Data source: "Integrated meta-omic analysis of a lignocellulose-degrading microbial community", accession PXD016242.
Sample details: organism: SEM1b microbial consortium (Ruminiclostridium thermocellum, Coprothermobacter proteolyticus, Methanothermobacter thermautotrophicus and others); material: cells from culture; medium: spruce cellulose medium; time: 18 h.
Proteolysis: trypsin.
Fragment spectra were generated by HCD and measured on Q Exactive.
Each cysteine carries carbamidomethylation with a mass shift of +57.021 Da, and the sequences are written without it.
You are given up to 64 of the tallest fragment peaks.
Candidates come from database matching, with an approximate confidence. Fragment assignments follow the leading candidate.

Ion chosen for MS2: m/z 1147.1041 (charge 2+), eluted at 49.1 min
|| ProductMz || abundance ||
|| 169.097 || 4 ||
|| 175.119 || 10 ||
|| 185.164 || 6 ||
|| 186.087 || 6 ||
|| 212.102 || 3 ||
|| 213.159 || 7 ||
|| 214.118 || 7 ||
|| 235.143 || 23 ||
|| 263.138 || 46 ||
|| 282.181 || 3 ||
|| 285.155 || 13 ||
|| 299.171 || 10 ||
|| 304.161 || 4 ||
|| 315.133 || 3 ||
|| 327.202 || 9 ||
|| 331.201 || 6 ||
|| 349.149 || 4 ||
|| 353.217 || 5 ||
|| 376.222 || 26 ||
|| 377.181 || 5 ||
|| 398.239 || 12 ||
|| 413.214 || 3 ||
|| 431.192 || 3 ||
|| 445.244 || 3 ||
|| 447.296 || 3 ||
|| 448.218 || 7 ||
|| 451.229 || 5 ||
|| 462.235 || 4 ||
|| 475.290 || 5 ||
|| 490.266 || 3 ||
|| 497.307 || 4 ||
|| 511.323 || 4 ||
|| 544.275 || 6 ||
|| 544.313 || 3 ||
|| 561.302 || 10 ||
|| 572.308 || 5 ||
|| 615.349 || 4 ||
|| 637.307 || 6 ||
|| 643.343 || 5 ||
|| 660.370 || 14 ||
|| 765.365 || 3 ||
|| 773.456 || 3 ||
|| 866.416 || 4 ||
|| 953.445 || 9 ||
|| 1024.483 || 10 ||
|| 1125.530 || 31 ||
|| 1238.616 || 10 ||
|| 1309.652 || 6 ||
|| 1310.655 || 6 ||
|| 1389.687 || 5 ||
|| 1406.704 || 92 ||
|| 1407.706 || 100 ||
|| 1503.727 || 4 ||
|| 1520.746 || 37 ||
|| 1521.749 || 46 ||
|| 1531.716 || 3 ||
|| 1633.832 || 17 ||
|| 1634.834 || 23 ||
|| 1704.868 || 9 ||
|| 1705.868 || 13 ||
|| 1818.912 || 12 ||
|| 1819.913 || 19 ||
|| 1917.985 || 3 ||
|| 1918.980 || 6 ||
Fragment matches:
175.119	y1
304.161	y2
451.229	y3
637.307	y4
765.365	y5
866.416	y6
953.445	y7
1024.483	y8
1125.530	y9
1238.616	y10
1309.652	y11
1406.704	y12
1520.746	y13
1633.832	y14
1704.868	y15
1818.912	y16
1917.985	y17
263.138	b2
376.222	b3
475.290	b4
660.370	b6
773.456	b7
1389.687	y12-NH3
1503.727	y13-NH3
572.308	b5-NH3
643.343	b6-NH3
235.143	a2
447.296	a4
169.097	int PA
185.164	int VI-CO
186.087	int NA
212.102	int NP
213.159	int VI
214.118	int VN
282.181	int PAI
285.155	int VNA
299.171	int NAL
327.202	int IVN
398.239	int IVNA
413.214	int NALN
1310.655	y11 iso1
1407.706	y12 iso1
1521.749	y13 iso1
1634.834	y14 iso1
1705.868	y15 iso1
1819.913	y16 iso1
1918.980	y17 iso1
Proposed peptides:
1) YVIVNALNPAITASTQWFER (prob. 0.99)
Mods: none
Mass error: +1.5 ppm
Matched intensity: 90%
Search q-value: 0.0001
Source protein: Adenylosuccinate lyase (Cthe_0741, A3DDE7)
Organism: Acetivibrio thermocellus
Order not shown by the fragments: Y1-V2